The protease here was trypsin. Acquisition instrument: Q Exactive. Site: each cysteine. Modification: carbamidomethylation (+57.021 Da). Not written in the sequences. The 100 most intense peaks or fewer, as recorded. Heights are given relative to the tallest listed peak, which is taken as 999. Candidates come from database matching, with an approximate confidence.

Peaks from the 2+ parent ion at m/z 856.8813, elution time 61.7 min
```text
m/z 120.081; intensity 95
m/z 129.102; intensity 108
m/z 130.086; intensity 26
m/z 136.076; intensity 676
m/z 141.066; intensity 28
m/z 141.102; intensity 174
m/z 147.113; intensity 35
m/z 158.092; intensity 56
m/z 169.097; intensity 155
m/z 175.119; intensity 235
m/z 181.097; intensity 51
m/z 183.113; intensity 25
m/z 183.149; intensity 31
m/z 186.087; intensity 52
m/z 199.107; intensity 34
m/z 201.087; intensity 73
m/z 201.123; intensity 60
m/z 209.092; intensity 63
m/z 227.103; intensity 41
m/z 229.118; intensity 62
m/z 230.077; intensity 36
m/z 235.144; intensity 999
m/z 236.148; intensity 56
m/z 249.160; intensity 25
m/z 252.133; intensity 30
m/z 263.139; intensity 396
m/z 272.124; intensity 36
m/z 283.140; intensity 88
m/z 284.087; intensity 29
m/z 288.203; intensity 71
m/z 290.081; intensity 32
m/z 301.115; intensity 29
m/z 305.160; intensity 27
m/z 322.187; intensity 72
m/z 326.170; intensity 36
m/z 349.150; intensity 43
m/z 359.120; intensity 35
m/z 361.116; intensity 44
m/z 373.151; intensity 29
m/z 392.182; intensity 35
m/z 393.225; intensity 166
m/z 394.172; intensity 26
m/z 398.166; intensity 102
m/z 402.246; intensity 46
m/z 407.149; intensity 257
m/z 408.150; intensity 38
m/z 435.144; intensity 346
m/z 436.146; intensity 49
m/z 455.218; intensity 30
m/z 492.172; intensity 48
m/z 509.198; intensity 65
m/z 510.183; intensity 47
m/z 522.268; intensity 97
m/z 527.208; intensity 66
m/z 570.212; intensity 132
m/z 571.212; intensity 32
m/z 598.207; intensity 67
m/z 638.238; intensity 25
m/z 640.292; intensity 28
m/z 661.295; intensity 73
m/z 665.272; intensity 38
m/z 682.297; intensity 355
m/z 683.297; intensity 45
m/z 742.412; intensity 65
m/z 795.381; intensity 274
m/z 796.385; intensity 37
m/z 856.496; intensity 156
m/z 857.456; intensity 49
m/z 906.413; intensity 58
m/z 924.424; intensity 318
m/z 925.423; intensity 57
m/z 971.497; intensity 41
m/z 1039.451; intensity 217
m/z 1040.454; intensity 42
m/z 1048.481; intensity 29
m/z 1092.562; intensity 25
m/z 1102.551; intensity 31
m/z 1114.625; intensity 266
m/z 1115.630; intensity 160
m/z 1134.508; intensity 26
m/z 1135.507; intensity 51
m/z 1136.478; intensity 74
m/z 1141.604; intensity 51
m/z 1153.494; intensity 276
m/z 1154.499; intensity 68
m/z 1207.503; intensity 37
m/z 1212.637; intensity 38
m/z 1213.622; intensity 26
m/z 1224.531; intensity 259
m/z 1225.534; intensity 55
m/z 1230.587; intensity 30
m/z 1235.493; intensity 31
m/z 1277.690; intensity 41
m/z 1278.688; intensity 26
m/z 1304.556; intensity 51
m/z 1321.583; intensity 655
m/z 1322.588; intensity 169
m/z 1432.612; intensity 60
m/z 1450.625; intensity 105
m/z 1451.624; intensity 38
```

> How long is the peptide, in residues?
14 amino acid residues.

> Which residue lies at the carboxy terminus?
That is arginine (R).

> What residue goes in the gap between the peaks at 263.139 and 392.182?
Gap of 129.043 observed, consistent with residue mass 129.043 for glutamate (E).

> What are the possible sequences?
#1 YVEPANDEICEAFR (99%)

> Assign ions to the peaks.
  235.144 a2
  136.076 Imm-Y
  1321.583 y11
  263.139 b2
  682.297 y5
  924.424 y7
  1153.494 y9
  795.381 y6
  1224.531 y10
  175.119 y1
  1039.451 y8
  141.102 int(PA-CO)
  1322.588 y11 isotope
  393.225 y3
  169.097 int(PA)
  1450.625 y12
  398.166 int(PAND)
  522.268 y4
  120.081 Imm-F
  283.140 int(PAN)
  661.295 y11++
  201.087 int(EA)
  322.187 y2
  1154.499 y9 isotope
  527.208 int(PANDE)
  209.092 int(EP-H2O)
  229.118 int(VE)
  201.123 int(VE-CO)
  1432.612 y12-H2O
  906.413 y7-H2O
  925.423 y7 isotope
  158.092 y1-NH3
  236.148 a2 isotope
  1225.534 y10 isotope
  186.087 int(AN)
  1304.556 y11-NH3
  683.297 y5 isotope
  361.116 int(CEA)
  1040.454 y8 isotope
  227.103 int(EP)
  665.272 y5-NH3
  1451.624 y12 isotope
  796.385 y6 isotope
  1207.503 y10-NH3
  230.077 int(ND)
  326.170 int(VEP)
  392.182 b3
  359.120 int(NDE)
  199.107 int(EP-CO)
  290.081 int(CE)
  301.115 int(AND)
  640.292 int(PANDEI)
  305.160 y2-NH3

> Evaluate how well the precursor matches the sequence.
The error is -1.8 ppm relative to the theoretical m/z of 856.8829.